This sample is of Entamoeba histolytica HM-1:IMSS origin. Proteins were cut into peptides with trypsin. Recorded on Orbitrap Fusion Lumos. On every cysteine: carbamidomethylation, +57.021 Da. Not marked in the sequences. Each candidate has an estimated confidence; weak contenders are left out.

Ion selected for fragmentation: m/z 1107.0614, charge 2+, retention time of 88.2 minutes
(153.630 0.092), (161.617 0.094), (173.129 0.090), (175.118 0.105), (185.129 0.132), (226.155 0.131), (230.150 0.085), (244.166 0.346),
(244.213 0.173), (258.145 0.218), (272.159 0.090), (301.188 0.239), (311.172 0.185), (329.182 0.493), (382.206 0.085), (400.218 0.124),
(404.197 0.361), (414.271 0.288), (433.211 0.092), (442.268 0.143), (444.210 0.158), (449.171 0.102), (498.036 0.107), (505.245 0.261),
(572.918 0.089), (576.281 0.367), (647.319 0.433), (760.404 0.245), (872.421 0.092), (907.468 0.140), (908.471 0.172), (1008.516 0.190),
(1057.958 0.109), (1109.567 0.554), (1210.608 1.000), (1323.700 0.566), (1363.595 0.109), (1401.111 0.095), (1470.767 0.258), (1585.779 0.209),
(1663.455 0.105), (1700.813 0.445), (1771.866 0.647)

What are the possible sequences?
LASGIADDFLTTTFLAATCPK
Estimated probability: 99%

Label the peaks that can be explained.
{"y11": 1210.61, "y16": 1771.87, "y12": 1323.70, "y10": 1109.57, "b4": 329.18, "y15": 1700.81, "y6": 647.32, "y5": 576.28, "y3": 404.20, "y2": 244.17, "a5": 414.27, "y4": 505.25, "y13": 1470.77, "y7": 760.40, "a4": 301.19, "int(SGI)": 258.15, "y14": 1585.78, "y9": 1008.52, "b4-H2O": 311.17, "b5": 442.27, "y8": 907.47, "b2": 185.13, "y2-H2O": 226.16, "b9-H2O": 872.42, "b3": 272.16}

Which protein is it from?
Phosphopantothenoylcysteine decarboxylase/phosphopantothenate--cysteine ligase, putative (EHI_164490, C4M1T0), residues 97 to 117; it is shared, with other genes numbering 1.

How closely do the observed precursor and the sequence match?
The theoretical value, m/z 1107.0616, yields a relative error of -0.1 ppm.